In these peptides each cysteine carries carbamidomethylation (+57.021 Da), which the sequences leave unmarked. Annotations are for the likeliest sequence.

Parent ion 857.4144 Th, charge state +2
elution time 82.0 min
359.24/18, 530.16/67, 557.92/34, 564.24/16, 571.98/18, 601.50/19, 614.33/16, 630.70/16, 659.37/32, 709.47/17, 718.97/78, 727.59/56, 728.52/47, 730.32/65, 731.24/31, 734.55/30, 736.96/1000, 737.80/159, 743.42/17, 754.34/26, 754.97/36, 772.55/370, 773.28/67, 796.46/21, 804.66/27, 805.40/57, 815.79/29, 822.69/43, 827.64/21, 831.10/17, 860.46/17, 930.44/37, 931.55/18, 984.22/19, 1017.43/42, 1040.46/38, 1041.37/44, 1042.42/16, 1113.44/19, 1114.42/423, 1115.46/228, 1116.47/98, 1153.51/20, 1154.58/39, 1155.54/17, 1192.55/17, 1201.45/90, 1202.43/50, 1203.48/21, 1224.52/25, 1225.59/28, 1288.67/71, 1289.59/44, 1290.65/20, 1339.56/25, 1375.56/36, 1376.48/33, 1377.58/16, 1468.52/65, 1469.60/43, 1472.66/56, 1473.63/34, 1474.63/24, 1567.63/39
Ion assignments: 530.16 -> y3 | 659.37 -> y4 | 730.32 -> y5 | 930.44 -> y7 | 1017.43 -> y8 | 1114.42 -> y9 | 557.92 -> y9^2 | 1201.45 -> y10 | 1288.67 -> y11 | 1375.56 -> y12 | 1472.66 -> y13 | 736.96 -> y13^2 | 772.55 -> y14^2 | 731.24 -> y5 isotope | 931.55 -> y7 isotope | 1115.46 -> y9 isotope | 1202.43 -> y10 isotope | 1289.59 -> y11 isotope | 1376.48 -> y12 isotope | 1473.63 -> y13 isotope
Proposed peptide: VAAPSSSPSAEAEYWR[Label:13C(6)] 99%
Error: +2.4 ppm
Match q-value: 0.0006
Protein: Brefeldin A-inhibited guanine nucleotide-exchange protein 3 (ARFGEF3, Q5TH69)
Protein positions: 1645-1660
Organism: Homo sapiens
Residues the ladder does not order: V1-A2, A10-E11, Y14-R16

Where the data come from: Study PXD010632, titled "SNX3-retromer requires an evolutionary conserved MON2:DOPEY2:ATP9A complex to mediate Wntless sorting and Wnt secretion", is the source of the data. Source species: Homo sapiens. Experimental condition: strain: RPE-1; material: cell lysate; extract: GFP nanotrap immunoprecipitation; silac channels: GFP (light), GFP-SNX3 (medium), GFP-SNX12 (heavy). Digestion of the proteins employed trypsin. Spectra from LTQ Orbitrap Velos, fragmentation method CID. Expect fragment mass errors of up to 0.5 m/z.